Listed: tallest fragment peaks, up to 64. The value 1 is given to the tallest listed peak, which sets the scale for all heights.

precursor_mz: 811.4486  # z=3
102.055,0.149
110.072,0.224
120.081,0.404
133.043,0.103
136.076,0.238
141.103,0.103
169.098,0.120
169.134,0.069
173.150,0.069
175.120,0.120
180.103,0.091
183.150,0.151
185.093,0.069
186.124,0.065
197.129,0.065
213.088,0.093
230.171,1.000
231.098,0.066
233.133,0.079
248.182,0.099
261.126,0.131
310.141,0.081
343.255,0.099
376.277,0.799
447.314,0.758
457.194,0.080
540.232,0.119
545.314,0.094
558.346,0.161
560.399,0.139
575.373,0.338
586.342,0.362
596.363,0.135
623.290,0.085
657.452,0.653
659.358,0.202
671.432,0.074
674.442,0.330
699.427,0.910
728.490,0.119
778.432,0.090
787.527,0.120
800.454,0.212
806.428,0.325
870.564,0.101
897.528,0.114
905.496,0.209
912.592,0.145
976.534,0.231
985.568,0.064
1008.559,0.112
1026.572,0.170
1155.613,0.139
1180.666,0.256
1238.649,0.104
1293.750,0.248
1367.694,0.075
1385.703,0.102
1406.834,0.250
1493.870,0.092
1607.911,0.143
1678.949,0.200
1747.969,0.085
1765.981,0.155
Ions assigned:
y1	376.277
y2	447.314
y3	575.373
y4	674.442
y5	787.527
y15^3	659.358
b1	343.255
b3	586.342
b4	699.427
b6	897.528
b7	1026.572
b8	1155.613
b10	1385.703
y6-64	870.564
b7-18	1008.559
b9-18	1238.649
b10-18	1367.694
a3	558.346
a4	671.432
PTEE internal	457.194
imm. E	102.055
cleaved tag	230.171
First choice: [+229.1629]-INELPTEETEIM[+15.9949]IVQAK[+229.1629] (high)
PTMs: a TMT 6/10/11-plex tag on the N-terminus, oxidation on M12 and a TMT 6/10/11-plex tag on K17 | Error: -1.9 ppm | Share of listed intensity explained: 49% | Bonds covered: 13 of 16 | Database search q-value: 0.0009 | From protein: Bromodomain-containing protein 4 (BRD4, O60885) | Position in protein: 161-177 | Taxon: Homo sapiens

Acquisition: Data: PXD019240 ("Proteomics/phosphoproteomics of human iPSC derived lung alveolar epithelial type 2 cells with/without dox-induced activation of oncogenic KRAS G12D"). In terms of species, the sample is from Homo sapiens. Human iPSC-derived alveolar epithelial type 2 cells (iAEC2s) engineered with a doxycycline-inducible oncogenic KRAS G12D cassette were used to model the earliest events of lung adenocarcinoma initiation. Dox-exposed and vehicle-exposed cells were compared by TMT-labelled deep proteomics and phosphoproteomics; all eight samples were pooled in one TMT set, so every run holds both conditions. Sample conditions: strain: iPSC line with NKX2-1 GFP and SFTPC tdTomato reporters; material: iPSC-derived alveolar epithelial type 2 cells; genotype: doxycycline-inducible KRAS G12D in AAVS1; extract: whole proteome; tmt mix: doxycycline vs vehicle. Digestion enzyme: trypsin. Measured on Q Exactive HF-X. Processing: isotope clusters collapsed and converted to charge 1; other peaks left as measured.